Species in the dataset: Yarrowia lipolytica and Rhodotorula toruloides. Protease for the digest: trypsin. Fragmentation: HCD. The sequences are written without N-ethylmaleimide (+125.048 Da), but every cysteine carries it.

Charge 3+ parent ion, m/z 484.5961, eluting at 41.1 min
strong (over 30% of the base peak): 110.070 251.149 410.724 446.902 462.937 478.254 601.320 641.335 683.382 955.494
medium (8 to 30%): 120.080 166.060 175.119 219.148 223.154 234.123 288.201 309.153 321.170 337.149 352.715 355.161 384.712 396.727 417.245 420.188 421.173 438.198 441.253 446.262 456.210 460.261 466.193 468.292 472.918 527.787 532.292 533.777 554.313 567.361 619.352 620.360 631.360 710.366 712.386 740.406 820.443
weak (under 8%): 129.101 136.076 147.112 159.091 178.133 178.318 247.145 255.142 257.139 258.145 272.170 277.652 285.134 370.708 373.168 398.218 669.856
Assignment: LHFVSQVSHELR, probability 0.99
Elemental formula: C65H102N20O18
Backbone bonds with an ion: 10 of 11
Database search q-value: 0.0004
Order not fixed by the main ion series: S5-Q6
Peaks accounted for:
ion	m/z
Imm-H	110.070
Imm-F	120.080
y1	175.119
a2	223.154
b2	251.149
y4^2	277.652
y2	288.201
y5^2	321.170
y6^2	370.708
b3	398.218
y3	417.245
y11^3	446.902
y8^2	478.254
y9^2	527.787
y4	554.313
y10^2	601.320
y5	641.335
y11^2	669.856
b6	712.386
y6	740.406
y8	955.494
Probable co-eluting peptide: RVNALEHVM[Oxidation]IPR (3+, m/z 484.27): y2 272.170, b4 441.253, y4 532.292, y5 631.360, b6 683.382, b7 820.443